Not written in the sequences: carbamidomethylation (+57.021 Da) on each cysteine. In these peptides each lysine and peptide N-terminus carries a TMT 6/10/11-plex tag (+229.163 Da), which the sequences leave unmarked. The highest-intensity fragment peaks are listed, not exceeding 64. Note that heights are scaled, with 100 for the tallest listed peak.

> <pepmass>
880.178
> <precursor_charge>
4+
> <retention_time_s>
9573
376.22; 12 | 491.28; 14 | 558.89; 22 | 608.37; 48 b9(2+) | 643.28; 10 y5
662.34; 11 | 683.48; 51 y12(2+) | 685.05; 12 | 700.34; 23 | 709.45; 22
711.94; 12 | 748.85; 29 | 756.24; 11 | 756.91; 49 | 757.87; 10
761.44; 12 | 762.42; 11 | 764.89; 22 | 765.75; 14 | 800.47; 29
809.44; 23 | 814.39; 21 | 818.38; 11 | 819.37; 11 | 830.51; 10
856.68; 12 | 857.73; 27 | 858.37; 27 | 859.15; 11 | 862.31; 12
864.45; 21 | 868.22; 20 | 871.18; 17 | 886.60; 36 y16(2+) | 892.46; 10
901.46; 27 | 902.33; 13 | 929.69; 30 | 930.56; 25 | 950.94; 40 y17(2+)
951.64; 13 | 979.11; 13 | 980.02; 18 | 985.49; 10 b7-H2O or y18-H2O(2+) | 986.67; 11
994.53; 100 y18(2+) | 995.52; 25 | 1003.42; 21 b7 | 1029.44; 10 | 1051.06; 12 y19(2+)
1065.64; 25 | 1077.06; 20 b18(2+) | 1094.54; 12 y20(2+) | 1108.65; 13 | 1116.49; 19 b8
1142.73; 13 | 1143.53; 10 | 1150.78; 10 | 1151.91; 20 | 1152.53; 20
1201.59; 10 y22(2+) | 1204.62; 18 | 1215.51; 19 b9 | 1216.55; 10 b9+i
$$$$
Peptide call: ATLDEEDLVDSLSEGDAYPNGLQVNFHSPR (0.99)
Chemical formula: C149[13C]4H234N39[15N]O55
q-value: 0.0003
Protein match: Endothelin-converting enzyme 1 (ECE1, P42892)
Taxon: Homo sapiens
Observed mass: 3516.683 Da
Order not shown by the fragments: A1-D7, G15-Y18, P19-N25, F26-R30

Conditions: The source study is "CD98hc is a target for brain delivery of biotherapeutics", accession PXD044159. Material from Homo sapiens was analysed. Protease: trypsin. The measurements used Orbitrap Fusion as the mass spectrometer and CID for fragmentation. Fragment m/z values are accurate only to about 0.5.